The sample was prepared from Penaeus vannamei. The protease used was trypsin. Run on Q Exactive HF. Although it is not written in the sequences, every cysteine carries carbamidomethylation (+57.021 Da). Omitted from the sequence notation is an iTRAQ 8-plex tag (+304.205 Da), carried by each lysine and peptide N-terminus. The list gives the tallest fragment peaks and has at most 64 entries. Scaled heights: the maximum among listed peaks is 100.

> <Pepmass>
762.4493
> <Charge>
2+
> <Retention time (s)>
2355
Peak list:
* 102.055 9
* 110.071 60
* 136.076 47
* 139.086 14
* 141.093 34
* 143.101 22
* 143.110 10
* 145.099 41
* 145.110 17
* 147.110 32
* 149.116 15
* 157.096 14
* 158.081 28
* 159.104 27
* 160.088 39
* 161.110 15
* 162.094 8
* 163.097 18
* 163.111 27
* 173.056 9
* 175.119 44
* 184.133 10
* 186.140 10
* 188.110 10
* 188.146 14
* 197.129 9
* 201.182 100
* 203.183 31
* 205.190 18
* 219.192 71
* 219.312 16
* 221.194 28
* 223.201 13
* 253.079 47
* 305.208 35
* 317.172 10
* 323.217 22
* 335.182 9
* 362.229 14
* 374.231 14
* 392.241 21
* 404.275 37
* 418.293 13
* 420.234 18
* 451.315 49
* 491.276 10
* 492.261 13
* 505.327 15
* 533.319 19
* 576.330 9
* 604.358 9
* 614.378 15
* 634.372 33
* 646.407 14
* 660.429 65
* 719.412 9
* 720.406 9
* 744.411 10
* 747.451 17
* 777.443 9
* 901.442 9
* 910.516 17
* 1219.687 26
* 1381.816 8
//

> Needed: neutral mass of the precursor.
The calculation (m/z − 1.00728) × 2 returns 1522.884 Da.

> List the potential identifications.
SLELYYK
Confidence in the match: firm
Alternative assignments: none found

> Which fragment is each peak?
451.32: y1 | 614.38: y2 | 777.44: y3 | 392.24: b1 | 505.33: b2 | 634.37: b3 | 747.45: b4 | 910.52: b5 | 102.06: imm(E) | 136.08: imm(Y) | 305.21: intact tag